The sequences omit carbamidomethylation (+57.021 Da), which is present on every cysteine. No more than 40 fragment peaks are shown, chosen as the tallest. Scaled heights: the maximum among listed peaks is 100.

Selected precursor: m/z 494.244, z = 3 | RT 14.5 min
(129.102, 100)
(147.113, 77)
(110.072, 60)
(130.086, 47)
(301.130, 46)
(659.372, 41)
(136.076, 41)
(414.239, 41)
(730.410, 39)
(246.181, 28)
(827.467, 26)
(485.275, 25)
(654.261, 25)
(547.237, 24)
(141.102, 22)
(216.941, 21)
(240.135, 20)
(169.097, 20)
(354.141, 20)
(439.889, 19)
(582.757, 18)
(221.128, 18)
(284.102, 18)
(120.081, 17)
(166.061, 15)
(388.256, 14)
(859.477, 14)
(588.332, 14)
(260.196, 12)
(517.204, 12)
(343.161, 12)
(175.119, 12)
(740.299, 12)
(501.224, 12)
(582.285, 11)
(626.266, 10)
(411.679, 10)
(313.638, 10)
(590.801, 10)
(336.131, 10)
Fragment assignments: 147.113: y1 +K, 246.181: y2 +V, 388.256: y4 +AA, 588.332: y6 +AE, 659.372: y7 +A, 730.410: y8 +A, 827.467: y9 +P, 414.239: y9^2, 590.801: y12^2 +TDH, 439.889: y13^3 +H, 301.130: b2 +YH, 517.204: b4 +TD, 654.261: b5 +H, 411.679: b7^2 +PA, 547.237: b10^2 +AAE, 582.757: b11^2 +A, 129.102: y1-H2O, 130.086: y1-NH3, 582.285: y12-NH3^2, 626.266: a5, 141.102: internal PA-CO, 169.097: internal PA, 240.135: internal PAA, 336.131: internal HTD-H2O, 343.161: internal AAAE, 354.141: internal HTD, 110.072: imm H, 136.076: imm Y
Proposed peptide: YHTDHPAAAEAAVK
Confidence: 99%
Theoretical neutral mass: 1479.7106 Da
Bond coverage: 11 of 13
Precursor neutral mass: 1479.710 Da

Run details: This one is from Giardia duodenalis assemblage B. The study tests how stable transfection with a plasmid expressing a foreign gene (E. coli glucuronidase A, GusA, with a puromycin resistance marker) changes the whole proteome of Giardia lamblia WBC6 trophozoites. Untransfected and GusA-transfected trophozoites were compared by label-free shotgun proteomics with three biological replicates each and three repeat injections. Trophozoite pellets lysed in 8 M urea, reduced, alkylated, acetone precipitated, trypsin digested; 500 ng injected in triplicate on EASY-nLC 1000 C18 60 min gradient, Q Exactive HF, top-15 data-dependent acquisition. Recorded for this sample: strain: WBC6; material: trophozoites; genotype: wild type (untransfected); medium: modified TYI-S-33. Digest: trypsin. How were the spectra acquired? On Q Exactive HF, using HCD.